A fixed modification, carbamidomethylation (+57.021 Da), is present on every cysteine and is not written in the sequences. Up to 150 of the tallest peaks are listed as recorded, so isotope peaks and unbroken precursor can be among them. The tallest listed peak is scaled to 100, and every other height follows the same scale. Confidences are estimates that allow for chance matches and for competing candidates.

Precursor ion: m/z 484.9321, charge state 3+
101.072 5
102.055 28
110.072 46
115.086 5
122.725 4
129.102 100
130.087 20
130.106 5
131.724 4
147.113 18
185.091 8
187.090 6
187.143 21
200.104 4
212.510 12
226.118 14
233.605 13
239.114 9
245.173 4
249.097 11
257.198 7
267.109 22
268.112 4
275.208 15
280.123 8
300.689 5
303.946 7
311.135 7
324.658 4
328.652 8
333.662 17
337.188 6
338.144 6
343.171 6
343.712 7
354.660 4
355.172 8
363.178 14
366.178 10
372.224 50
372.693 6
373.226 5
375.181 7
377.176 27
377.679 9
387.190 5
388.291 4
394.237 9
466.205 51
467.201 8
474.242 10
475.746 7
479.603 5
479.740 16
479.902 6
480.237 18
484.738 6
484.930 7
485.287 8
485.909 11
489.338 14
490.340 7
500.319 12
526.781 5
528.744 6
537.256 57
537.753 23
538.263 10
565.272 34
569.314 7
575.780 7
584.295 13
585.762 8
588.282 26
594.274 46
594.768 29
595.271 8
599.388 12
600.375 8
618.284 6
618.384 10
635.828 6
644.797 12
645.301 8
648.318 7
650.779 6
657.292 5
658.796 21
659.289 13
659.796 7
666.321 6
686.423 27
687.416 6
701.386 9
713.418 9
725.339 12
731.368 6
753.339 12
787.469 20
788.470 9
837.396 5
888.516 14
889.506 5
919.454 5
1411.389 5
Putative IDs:
1) HEAQVTTSVKPQK - 0.99
Chemical formula: C62H105N19O21
Mass error: +0.8 ppm
Matched intensity: 43%
Backbone bonds with an ion: 10 of 12
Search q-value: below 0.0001
Residues the ladder does not order: H1-E2, P11-Q12
Labelled peaks:
129.102,y1-H2O
466.205,b4
372.224,y3
110.072,Imm-H
565.272,b5
102.055,Imm-E
686.423,y6
267.109,b2
130.087,y1-NH3
787.469,y7
147.113,y1
333.662,b6(2+)
888.516,y8
233.605,b4(2+)
599.388,y5
500.319,y4
249.097,b2-H2O
788.470,y7 iso1
239.114,a2
394.237,y7(2+)
375.181,b7-H2O(2+)
343.712,y6(2+)
484.930,p(3+)
338.144,b3
666.321,b6
130.106,y1-H2O iso1
373.226,y3 iso1
101.072,Imm-Q
324.658,b6-H2O(2+)
268.112,b2 iso1

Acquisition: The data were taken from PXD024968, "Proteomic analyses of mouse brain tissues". Material from Mus musculus was analysed. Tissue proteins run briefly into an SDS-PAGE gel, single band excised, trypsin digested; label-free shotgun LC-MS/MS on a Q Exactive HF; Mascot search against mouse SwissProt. The enzyme used for digestion was trypsin. Acquisition details: instrument Q Exactive HF, fragmentation HCD.